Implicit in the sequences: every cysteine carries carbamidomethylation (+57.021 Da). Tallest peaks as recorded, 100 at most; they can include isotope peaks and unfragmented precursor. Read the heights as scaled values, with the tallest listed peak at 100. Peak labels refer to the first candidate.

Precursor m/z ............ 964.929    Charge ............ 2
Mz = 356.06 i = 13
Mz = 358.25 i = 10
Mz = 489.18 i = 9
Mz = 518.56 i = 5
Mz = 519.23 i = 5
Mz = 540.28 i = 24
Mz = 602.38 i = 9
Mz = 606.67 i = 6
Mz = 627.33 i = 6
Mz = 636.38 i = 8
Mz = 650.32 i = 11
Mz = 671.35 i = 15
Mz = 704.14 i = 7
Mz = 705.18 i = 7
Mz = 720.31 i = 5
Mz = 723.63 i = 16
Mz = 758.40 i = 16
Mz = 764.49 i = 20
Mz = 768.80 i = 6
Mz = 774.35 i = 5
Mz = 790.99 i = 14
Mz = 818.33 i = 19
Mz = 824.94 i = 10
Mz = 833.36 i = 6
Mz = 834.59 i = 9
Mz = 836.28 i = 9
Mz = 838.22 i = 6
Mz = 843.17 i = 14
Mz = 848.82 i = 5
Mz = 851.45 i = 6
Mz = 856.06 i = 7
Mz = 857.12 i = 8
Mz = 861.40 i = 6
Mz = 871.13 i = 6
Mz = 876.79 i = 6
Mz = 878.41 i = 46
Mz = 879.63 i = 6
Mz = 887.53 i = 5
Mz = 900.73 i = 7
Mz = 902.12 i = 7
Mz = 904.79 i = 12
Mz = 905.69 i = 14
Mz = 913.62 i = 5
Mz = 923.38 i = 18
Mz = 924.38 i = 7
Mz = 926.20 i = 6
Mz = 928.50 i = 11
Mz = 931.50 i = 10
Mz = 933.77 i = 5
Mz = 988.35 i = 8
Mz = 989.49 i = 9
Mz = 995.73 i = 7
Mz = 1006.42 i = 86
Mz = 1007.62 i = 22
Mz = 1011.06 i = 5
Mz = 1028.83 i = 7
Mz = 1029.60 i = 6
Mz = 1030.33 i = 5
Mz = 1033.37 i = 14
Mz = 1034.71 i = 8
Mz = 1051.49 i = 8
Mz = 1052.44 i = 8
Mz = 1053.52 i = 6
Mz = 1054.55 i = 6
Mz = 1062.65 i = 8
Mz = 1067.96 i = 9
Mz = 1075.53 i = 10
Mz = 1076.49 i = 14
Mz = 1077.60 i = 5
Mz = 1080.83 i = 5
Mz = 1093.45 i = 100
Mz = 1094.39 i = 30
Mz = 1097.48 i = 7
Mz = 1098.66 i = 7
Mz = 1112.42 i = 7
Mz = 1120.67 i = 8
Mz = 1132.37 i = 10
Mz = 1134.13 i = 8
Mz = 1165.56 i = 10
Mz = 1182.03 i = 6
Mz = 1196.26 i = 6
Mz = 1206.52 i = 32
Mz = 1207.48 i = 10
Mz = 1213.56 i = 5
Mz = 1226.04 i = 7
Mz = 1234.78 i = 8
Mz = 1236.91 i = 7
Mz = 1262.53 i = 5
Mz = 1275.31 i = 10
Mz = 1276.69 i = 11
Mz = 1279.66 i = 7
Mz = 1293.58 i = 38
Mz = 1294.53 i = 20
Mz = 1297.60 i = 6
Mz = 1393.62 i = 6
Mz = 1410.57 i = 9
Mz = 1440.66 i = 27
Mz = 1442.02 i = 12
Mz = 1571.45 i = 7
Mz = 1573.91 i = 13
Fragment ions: 1093.45 -> y10 | 1006.42 -> y9 | 878.41 -> y7 | 1293.58 -> y12 | 1206.52 -> y11 | 1094.39 -> y10 isotope | 1440.66 -> y13 | 1294.53 -> y12 isotope | 818.33 -> b7-H2O | 923.38 -> b8 | 1076.49 -> y10-NH3 | 843.17 -> y15++ | 1033.37 -> b10-H2O | 356.06 -> y3 | 650.32 -> y5 | 1207.48 -> y11 isotope | 1165.56 -> b11 | 358.25 -> b3 | 1075.53 -> y10-H2O | 489.18 -> b4 | 1410.57 -> b13 | 989.49 -> y9-NH3 | 836.28 -> b7 | 636.38 -> b5 | 988.35 -> y9-H2O | 1051.49 -> b10 | 1279.66 -> b12 | 924.38 -> b8 isotope | 1393.62 -> b13-NH3 | 861.40 -> y7-NH3 | 1262.53 -> b12-NH3 | 519.23 -> y4 | 1077.60 -> y10-NH3 isotope
Suggested sequence: DELMFSLSGANNMYHSL, 99%
Formula: C83H125N21O28S2
Calculated mass: 1927.8444 Da
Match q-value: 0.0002

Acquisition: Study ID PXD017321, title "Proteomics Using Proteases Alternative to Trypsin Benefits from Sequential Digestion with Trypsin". Sample species: Schizosaccharomyces pombe OY26. Experimental condition: strain: oy26; material: whole cell lysate; extract: in-gel digest with AspN. The peptides result from digestion with Asp-N. Measured on LTQ Orbitrap Elite (CID). Low-resolution MS/MS; allow 0.5 m/z on fragment masses.